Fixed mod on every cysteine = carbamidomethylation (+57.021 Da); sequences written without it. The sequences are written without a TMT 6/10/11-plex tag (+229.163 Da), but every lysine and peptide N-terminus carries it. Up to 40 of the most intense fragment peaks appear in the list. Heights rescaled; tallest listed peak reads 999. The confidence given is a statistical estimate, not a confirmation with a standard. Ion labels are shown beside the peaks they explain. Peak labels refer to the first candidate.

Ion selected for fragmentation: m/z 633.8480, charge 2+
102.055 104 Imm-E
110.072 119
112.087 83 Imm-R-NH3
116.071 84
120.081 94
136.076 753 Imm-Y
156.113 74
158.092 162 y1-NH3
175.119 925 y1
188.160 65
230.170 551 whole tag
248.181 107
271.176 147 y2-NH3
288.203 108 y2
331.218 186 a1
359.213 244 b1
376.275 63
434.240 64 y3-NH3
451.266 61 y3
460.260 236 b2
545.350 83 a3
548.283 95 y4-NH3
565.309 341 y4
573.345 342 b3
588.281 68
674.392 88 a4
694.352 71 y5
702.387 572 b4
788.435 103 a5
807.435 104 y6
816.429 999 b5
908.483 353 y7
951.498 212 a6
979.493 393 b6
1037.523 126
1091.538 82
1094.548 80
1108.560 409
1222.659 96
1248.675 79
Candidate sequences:
* ETLENYIR	0.99
PTMs: only the fixed ones
Elemental formula: C53[13C]4H92N13[15N]O18
Calculated mass: 1265.6819 Da
Precursor mass error: -0.3 ppm
Bond coverage: 7 of 7
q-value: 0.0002
Protein: Ribonuclease Y (rny, P67277)
Position in protein: 435-442
Neutral mass: 1265.681 Da

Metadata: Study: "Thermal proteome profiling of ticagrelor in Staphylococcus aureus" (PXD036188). Sample: Staphylococcus aureus. The sample: tmt mix: ticagrelor doses and temperatures (2D thermal proteome profiling). The peptides come from proteins digested with trypsin. Spectra from Q Exactive.